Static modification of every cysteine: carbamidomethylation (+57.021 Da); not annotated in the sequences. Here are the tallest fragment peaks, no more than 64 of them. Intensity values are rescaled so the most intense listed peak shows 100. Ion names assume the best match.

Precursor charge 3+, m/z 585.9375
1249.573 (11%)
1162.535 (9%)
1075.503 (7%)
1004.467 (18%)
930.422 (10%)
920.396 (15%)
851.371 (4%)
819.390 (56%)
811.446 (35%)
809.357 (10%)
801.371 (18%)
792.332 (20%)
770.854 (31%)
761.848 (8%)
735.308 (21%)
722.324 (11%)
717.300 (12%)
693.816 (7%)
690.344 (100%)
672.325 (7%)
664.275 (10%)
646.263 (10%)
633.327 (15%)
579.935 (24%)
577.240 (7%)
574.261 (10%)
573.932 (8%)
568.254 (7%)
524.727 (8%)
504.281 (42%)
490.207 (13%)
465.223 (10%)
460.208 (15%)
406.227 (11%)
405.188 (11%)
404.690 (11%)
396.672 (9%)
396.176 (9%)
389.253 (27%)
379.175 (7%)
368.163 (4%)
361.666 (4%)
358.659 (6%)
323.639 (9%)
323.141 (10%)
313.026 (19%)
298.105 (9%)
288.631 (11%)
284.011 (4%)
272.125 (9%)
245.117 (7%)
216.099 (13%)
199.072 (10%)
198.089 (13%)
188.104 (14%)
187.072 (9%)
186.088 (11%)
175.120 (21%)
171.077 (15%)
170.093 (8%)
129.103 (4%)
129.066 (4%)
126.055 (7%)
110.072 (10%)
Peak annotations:
175.120 → y1 +R
389.253 → y3 +TL
504.281 → y4 +D
633.327 → y5 +E
690.344 → y6 +G
819.390 → y7 +E
1004.467 → y9 +GQ
1075.503 → y10 +A
1162.535 → y11 +S
1249.573 → y12 +S
693.816 → y13^2 +H
722.324 → y14^2 +G
770.854 → y15^2 +P
216.099 → b2 +QS
809.357 → b9
405.188 → b9^2
672.325 → y6-H2O
801.371 → y7-H2O
930.422 → y8-NH3
465.223 → y8-H2O^2
761.848 → y15-H2O^2
198.089 → b2-H2O
199.072 → b2-NH3
490.207 → b5-NH3
245.117 → b5-H2O^2
577.240 → b6-NH3
288.631 → b6-H2O^2
664.275 → b7-NH3
735.308 → b8-NH3
368.163 → b8-NH3^2
792.332 → b9-NH3
396.176 → b9-H2O^2
396.672 → b9-NH3^2
920.396 → b10-NH3
460.208 → b10-H2O^2
524.727 → b11-H2O^2
188.104 → a2
579.935 → prec-H2O^3
129.066 → int(AG)
186.088 → int(GQ)
187.072 → int(EG)
379.175 → int(SPGH)
110.072 → immonium H
Peptide candidates:
- QSPGHSSAGQEGEDTLR (0.99)
PTMs: none | Chemical formula: C69H110N24O30 | Theoretical neutral mass: 1754.7820 Da | Precursor error: +5.0 ppm | Species: Homo sapiens | Residues the ladder does not order: Q1-S2, T15-L16

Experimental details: The sample is from Homo sapiens. Method used for fragmentation: HCD.